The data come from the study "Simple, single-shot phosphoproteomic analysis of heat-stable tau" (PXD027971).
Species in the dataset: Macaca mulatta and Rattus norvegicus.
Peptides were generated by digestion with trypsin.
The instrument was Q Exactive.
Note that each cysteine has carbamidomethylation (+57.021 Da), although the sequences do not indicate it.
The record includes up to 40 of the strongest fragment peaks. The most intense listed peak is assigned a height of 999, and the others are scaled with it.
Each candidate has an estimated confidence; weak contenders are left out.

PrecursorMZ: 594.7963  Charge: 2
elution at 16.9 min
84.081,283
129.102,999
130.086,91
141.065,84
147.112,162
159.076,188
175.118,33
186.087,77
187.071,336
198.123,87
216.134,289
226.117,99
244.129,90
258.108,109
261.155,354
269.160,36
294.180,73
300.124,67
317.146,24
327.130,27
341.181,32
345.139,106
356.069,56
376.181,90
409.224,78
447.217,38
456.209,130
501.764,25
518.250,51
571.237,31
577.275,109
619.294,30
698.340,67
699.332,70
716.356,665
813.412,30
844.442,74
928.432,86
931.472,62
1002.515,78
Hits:
  GEASKPTAADNK	confident
PTMs: none
Calculated mass: 1187.5782 Da
Precursor mass error: -0.2 ppm
Matched intensity: 86%
Bonds covered: 10 of 11
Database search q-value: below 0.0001
Neutral mass: 1187.578 Da
Labelled peaks: 129.102 -> y1-H2O+, 716.356 -> y7+, 261.155 -> y2+, 187.071 -> b2+, 216.134 -> internal-SK, 84.081 -> immonium K-NH3, 159.076 -> a2+, 147.112 -> y1+, 456.209 -> b5-NH3+, 258.108 -> b3+, 345.139 -> b4+, 130.086 -> y1-NH3+, 376.181 -> y3+, 244.129 -> y2-NH3+, 198.123 -> internal-SK-H2O, 928.432 -> b10+, 1002.515 -> y10+, 844.442 -> y8+, 699.332 -> y7-NH3+, 698.340 -> y7-H2O+, 931.472 -> y9+, 518.250 -> y5+, 447.217 -> y4+, 341.181 -> internal-PTAA, 619.294 -> y6+, 813.412 -> b9+, 327.130 -> b4-H2O+, 501.764 -> y10++, 317.146 -> a4+